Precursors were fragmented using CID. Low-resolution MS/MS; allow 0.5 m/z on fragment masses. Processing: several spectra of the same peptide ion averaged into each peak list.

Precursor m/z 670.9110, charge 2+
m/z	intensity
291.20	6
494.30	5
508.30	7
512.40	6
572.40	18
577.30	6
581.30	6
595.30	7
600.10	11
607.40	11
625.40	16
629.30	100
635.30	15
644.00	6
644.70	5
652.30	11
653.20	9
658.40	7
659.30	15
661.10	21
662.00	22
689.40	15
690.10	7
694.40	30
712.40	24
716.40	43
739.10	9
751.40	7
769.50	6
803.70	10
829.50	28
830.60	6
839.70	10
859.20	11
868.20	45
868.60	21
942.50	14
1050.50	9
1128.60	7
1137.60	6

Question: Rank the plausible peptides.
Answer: LVSVLLSGPIASGK - 0.99

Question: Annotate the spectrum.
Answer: 291.20 y3, 494.30 b5-18, 572.40 y6, 607.40 b6-18, 625.40 b6, 629.30 y7, 662.00 precursor-18^2+, 694.40 b7-18, 712.40 b7, 716.40 y8, 751.40 b8-18, 769.50 b8, 829.50 y9, 830.60 y9 M+1, 942.50 y10, 1050.50 b11, 1128.60 y12, 1137.60 b12